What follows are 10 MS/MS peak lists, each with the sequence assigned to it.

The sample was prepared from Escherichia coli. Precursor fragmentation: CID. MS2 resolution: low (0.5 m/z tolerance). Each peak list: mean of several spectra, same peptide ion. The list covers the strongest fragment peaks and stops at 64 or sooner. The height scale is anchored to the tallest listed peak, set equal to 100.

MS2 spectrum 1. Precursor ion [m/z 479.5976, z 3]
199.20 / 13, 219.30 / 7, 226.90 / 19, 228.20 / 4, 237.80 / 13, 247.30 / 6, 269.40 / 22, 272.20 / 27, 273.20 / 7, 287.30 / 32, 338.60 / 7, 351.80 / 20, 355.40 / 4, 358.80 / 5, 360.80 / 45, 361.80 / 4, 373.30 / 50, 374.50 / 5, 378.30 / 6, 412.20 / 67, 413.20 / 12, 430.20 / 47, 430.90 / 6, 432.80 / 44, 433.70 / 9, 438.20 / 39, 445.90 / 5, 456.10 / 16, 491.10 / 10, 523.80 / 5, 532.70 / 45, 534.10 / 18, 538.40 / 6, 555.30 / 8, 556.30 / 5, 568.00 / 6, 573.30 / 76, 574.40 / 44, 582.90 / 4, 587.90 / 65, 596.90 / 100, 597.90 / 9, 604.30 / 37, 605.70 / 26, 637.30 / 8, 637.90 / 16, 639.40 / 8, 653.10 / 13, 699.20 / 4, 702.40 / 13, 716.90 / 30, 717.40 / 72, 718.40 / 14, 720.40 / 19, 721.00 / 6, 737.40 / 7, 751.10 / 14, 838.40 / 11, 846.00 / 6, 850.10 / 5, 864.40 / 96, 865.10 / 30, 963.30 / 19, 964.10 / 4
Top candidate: LIDDFLFVTTPR
Match probability: 99%
Mods: none
Explained intensity: 47%
Taxon: Escherichia coli
Annotated peaks:
a2 199.20
y4(2+) 237.80
y2 272.20
y5(2+) 287.30
y6-H2O(2+) 351.80
y6(2+) 360.80
y3 373.30
b7(2+) 432.80
y8(2+) 491.10
b9-H2O(2+) 523.80
b9(2+) 532.70
y5-H2O 555.30
y5 573.30
b5 604.30
y10(2+) 605.70
y6-H2O 702.40
b6 717.40
b6 isotope 718.40
y6 720.40
b7 864.40

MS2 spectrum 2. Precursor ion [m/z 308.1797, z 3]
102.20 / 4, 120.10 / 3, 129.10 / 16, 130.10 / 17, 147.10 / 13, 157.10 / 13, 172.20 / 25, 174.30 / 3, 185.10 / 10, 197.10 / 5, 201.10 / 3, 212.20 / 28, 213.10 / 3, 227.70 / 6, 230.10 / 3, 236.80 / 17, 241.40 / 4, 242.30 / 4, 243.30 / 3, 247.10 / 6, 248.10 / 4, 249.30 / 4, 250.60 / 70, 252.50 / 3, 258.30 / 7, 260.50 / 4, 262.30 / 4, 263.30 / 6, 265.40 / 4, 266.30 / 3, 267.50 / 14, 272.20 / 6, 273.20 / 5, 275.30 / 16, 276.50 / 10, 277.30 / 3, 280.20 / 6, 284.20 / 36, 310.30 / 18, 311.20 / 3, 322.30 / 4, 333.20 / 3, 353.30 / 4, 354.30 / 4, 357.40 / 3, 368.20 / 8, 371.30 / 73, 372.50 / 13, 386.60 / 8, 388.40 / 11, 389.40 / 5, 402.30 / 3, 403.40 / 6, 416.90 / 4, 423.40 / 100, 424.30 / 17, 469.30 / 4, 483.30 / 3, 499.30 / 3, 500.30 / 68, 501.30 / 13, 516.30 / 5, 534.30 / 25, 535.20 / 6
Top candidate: KEIEIYK
Match probability: 98%
Mods: none
Explained intensity: 53%
Taxon: Escherichia coli
Annotated peaks:
y1-H2O 129.10
y1 147.10
y3(2+) 212.20
b4(2+) 250.60
b2 258.30
y2 310.30
b3 371.30
y3 423.40
y3 isotope 424.30
b4 500.30
b4 isotope 501.30

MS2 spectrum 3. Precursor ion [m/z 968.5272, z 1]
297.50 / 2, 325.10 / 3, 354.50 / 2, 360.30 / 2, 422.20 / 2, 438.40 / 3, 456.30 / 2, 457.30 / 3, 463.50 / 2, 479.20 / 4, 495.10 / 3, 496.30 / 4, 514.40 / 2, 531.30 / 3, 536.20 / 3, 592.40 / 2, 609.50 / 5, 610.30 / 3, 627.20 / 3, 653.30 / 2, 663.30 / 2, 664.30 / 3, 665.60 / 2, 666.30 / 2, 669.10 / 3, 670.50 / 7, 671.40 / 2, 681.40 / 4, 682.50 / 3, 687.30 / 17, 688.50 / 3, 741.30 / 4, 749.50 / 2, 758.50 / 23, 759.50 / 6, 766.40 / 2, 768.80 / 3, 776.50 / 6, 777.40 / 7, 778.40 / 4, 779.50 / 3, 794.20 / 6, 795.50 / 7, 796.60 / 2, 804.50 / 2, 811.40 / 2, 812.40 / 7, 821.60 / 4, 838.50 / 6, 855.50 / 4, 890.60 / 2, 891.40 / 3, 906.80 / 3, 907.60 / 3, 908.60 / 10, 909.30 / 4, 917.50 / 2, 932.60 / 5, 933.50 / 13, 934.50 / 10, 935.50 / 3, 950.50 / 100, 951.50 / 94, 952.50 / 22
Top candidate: IPAGVGNGQR
Match probability: 99%
Mods: none
Explained intensity: 31%
Taxon: Escherichia coli
Annotated peaks:
y7 687.30
y8 758.50
y8 isotope 759.50
p-H2O 950.50

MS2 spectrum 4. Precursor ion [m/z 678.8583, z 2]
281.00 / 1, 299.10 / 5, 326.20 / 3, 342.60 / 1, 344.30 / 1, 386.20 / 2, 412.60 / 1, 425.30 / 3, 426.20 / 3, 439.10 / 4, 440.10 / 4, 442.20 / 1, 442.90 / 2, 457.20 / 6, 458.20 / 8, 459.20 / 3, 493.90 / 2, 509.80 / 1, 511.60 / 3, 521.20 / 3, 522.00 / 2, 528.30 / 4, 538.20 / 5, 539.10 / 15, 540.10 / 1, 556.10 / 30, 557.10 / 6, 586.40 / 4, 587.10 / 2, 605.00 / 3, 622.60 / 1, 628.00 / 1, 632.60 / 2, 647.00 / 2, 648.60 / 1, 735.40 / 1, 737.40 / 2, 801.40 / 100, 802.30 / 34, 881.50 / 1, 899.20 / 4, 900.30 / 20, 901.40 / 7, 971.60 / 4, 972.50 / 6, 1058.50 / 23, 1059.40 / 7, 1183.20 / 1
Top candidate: NAISAVPVM[Oxidation]PWR
Match probability: 99%
Mods: oxidation on M9
Explained intensity: 83%
Taxon: Escherichia coli
Annotated peaks:
b3 299.10
b4 386.20
b5-H2O 439.10
b5 457.20
y3 458.20
y3 isotope 459.20
a6 528.30
b6-H2O 538.20
b6-NH3 539.10
b6-NH3 isotope 540.10
b6 556.10
b6 isotope 557.10
y10(2+) 586.40
y6 801.40
y6 isotope 802.30
y7 900.30
y7 isotope 901.40
y8 971.60
y9 1058.50
y9 isotope 1059.40

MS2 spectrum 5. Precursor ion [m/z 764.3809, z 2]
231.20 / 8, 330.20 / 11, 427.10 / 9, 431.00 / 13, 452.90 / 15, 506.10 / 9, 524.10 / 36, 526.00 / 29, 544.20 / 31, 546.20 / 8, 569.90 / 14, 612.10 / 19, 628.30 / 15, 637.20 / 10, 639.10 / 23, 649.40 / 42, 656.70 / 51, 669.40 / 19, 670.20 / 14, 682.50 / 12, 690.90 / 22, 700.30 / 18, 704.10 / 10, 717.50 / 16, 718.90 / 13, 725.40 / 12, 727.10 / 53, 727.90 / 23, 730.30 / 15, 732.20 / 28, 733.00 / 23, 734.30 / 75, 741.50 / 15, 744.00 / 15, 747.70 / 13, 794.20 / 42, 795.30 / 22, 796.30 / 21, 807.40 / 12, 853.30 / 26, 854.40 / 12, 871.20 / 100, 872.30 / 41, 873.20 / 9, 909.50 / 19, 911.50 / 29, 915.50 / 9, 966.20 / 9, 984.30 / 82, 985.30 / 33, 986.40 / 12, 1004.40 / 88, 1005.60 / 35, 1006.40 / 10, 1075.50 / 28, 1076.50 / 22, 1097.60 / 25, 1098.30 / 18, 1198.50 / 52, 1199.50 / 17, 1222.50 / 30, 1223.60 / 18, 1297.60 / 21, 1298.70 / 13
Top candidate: MVVTLIHPIAM[Oxidation]DDG
Match probability: 99%
Mods: oxidation on M11
Explained intensity: 56%
Annotated peaks:
b3 330.20
b4 431.00
y4 452.90
y5 524.10
b5 544.20
y6 637.20
y12(2+) 649.40
b12(2+) 669.40
y7 734.30
b7 794.20
b7 isotope 795.30
y8 871.20
y8 isotope 872.30
y9 984.30
y9 isotope 985.30
b9 1004.40
b9 isotope 1005.60
b10 1075.50
b10 isotope 1076.50
y11 1198.50
y11 isotope 1199.50
b11 1222.50
b11 isotope 1223.60
y12 1297.60
y12 isotope 1298.70

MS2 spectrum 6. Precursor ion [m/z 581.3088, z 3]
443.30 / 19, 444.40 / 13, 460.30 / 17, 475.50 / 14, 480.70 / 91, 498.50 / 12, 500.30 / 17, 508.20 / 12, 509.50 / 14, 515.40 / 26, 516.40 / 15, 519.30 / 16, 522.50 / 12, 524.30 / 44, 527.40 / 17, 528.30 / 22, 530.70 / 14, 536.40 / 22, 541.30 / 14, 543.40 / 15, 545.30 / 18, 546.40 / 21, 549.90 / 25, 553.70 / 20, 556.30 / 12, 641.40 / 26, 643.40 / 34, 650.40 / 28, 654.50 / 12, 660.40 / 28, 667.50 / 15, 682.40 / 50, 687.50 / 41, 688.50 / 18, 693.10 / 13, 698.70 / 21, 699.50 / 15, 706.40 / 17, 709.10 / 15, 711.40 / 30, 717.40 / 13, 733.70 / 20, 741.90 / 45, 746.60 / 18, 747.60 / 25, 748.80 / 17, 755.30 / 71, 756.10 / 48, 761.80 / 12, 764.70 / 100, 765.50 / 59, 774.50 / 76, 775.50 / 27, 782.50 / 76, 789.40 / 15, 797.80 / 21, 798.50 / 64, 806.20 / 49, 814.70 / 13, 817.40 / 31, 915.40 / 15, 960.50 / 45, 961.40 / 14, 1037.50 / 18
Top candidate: ITLDPNGAWSLNEAIK
Match probability: 99%
Mods: none
Explained intensity: 41%
Taxon: Escherichia coli
Annotated peaks:
b4 443.30
y4 460.30
y8(2+) 480.70
b10(2+) 528.30
y12(2+) 650.40
y6 687.50
y6 isotope 688.50
b13(2+) 706.40
b7 711.40
b14(2+) 741.90
y14(2+) 764.70
y7 774.50
y7 isotope 775.50
b8 782.50
b15(2+) 798.50
y8 960.50
y8 isotope 961.40

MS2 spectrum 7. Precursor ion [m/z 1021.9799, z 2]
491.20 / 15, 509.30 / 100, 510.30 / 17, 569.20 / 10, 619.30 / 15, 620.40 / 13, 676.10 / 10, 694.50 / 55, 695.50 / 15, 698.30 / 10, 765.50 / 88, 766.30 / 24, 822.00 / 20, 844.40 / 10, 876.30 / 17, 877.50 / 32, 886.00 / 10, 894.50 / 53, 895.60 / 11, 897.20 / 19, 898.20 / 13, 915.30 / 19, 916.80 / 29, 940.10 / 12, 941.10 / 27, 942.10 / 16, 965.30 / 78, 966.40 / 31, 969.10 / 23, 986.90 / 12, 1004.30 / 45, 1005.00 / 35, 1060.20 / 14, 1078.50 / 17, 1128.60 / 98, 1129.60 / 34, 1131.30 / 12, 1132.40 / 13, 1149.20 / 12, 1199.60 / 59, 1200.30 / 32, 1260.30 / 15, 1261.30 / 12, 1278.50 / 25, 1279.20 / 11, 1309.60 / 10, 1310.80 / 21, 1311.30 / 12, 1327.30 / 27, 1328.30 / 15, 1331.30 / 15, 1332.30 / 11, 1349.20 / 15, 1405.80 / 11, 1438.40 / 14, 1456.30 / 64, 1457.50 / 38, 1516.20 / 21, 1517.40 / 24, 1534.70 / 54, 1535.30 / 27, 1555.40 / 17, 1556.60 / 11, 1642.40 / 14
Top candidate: GSQQSVEQAYAEAGQPQHK
Match probability: 99%
Mods: none
Explained intensity: 52%
Taxon: Escherichia coli
Annotated peaks:
y4-H2O 491.20
y4 509.30
y4 isotope 510.30
b6-H2O 569.20
y5-H2O 619.30
y6 694.50
y6 isotope 695.50
b7-H2O 698.30
y7 765.50
y15(2+) 822.00
b8 844.40
y16(2+) 886.00
y8 894.50
y8 isotope 895.60
b9 915.30
y9 965.30
y9 isotope 966.40
b10 1078.50
y10 1128.60
y10 isotope 1129.60
b11-NH3 1132.40
y11 1199.60
b12 1278.50
y12-H2O 1309.60
b15 1534.70

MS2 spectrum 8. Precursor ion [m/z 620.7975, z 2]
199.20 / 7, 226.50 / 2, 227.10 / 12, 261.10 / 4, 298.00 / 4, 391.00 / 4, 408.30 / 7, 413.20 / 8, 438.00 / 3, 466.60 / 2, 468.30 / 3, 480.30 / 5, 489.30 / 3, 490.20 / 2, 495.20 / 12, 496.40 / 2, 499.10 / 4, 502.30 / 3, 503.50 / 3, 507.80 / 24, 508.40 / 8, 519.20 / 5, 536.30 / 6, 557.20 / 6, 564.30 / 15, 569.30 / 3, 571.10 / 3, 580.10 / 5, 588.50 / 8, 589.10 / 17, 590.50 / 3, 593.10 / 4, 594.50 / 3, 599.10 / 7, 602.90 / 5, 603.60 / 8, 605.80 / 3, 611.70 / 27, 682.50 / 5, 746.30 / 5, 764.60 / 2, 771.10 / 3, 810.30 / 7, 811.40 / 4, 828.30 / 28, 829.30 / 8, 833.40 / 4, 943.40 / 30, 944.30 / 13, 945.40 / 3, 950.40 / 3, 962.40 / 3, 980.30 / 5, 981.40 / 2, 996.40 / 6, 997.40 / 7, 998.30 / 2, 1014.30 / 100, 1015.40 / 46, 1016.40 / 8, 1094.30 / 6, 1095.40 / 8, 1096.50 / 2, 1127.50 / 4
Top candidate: LLADGM[Oxidation]ESFNK
Match probability: 99%
Mods: oxidation on M6
Explained intensity: 70%
Taxon: Escherichia coli
Annotated peaks:
a2 199.20
b2 227.10
y2 261.10
y3 408.30
b4 413.20
y4 495.20
y4 isotope 496.40
y9(2+) 507.80
y10(2+) 564.30
p-H2O(2+) 611.70
b7 746.30
y7-H2O 810.30
y7-H2O isotope 811.40
y7 828.30
y7 isotope 829.30
b8 833.40
y8 943.40
y8 isotope 944.30
b9-H2O 962.40
b9 980.30
b9 isotope 981.40
y9-H2O 996.40
y9-NH3 997.40
y9-NH3 isotope 998.30
y9 1014.30
y9 isotope 1015.40
y10 1127.50

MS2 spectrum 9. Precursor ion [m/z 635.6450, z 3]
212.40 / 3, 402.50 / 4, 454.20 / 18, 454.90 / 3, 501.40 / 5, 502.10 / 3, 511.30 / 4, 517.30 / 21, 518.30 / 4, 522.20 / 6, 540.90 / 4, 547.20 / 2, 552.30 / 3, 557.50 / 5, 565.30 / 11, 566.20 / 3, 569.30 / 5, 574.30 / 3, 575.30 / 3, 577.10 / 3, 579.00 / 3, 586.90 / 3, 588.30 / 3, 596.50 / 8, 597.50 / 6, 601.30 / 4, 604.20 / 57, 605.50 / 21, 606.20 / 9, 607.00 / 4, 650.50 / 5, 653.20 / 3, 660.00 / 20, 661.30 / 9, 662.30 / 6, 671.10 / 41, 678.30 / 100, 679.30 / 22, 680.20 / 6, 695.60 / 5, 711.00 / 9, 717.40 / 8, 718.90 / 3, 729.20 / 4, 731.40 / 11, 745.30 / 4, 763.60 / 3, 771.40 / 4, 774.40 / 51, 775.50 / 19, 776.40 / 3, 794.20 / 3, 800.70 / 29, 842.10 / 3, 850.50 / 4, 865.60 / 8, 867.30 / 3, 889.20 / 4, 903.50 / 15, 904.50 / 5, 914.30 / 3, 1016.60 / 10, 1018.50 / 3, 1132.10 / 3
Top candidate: GM[Oxidation]C[Carbamidomethyl]SLIPNLEGISDNIR
Match probability: 99%
Mods: oxidation on M2 and carbamidomethylation on C3
Explained intensity: 61%
Taxon: Escherichia coli
Annotated peaks:
y4 517.30
y4 isotope 518.30
b5-H2O 547.20
b5 565.30
b5 isotope 566.20
y5 604.20
y11-H2O(2+) 605.50
b6-NH3 661.30
y12(2+) 671.10
b6 678.30
b6 isotope 679.30
y6 717.40
y7 774.40
y7 isotope 775.50
y8 903.50
y8 isotope 904.50
y9 1016.60

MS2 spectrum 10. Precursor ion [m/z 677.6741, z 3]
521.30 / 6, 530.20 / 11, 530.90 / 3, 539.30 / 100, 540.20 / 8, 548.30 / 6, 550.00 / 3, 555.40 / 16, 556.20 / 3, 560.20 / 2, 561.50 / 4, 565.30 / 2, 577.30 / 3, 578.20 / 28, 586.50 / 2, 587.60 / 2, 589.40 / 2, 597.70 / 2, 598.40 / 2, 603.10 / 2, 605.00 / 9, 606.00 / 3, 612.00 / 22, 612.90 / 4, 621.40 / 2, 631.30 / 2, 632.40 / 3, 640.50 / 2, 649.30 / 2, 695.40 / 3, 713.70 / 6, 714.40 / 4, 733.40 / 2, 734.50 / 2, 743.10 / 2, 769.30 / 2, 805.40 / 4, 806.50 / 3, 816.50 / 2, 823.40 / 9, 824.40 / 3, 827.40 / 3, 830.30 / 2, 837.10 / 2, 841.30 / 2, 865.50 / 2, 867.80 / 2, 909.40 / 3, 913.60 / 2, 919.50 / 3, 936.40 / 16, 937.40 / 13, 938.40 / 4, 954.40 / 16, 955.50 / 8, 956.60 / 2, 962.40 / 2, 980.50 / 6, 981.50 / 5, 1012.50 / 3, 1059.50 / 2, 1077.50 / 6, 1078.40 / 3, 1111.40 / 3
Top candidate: ITINYFAMPPSTFGAIC[Carbamidomethyl]K
Match probability: 90%
Mods: carbamidomethylation on C17
Explained intensity: 49%
Taxon: Escherichia coli
Annotated peaks:
y5-H2O or y10-H2O(2+) 530.20
y10(2+) 539.30
y5 548.30
y11(2+) 605.00
y6 695.40
b7-H2O 805.40
b7 823.40
b7 isotope 824.40
b8-H2O 936.40
b8 954.40
b8 isotope 955.50
y9 980.50
y10 1077.50
y10 isotope 1078.40